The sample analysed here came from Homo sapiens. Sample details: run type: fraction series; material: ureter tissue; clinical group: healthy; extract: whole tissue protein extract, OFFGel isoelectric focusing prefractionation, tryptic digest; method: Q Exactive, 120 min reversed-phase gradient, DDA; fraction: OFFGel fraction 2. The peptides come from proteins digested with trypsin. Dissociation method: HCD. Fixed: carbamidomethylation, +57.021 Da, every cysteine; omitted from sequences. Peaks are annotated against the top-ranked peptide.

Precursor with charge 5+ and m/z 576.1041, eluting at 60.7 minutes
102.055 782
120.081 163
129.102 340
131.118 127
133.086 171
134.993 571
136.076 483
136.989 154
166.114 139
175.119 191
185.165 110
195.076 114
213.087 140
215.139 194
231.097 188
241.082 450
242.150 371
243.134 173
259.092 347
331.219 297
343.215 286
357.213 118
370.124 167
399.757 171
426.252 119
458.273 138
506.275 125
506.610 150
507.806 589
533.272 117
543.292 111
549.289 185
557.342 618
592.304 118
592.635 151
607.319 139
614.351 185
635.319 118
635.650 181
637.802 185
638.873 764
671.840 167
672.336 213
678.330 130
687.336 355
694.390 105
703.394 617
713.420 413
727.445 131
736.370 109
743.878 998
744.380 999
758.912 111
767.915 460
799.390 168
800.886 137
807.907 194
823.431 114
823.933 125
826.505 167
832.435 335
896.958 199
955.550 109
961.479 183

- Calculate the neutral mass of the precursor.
  2875.484 Da, i.e. (m/z − 1.00728) × 5.

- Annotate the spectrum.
    175.119 y1 +R
  331.219 y2 +R
  166.114 y2++
  458.273 y7++
  507.806 y8++ +V
  557.342 y9++ +V
  638.873 y10++ +Y
  426.252 y10+++
  703.394 y11++ +E
  767.915 y12++ +E
  832.435 y13++ +E
  896.958 y14++ +E
  961.479 y15++ +E
  129.102 b2++ +KK
  614.351 b5 +VEE
  713.420 b6 +V
  357.213 b6++
  826.505 b7 +L
  955.550 b8 +E
  607.319 b10++ +EE
  671.840 b11++ +E
  800.886 b13++ +EE
  694.390 y11-H2O++
  758.912 y12-H2O++
  823.431 y13-H2O++
  215.139 internal LE-CO
  231.097 internal EE-CO
  241.082 internal EE-H2O
  243.134 internal LE
  259.092 internal EE
  102.055 imm(E)
  136.076 imm(Y)
  672.336 b11++ iso1
  823.933 y13-H2O++ iso1

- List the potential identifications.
  1. KKVEEVLEEEEEEYVVEKVLDRR - 0.99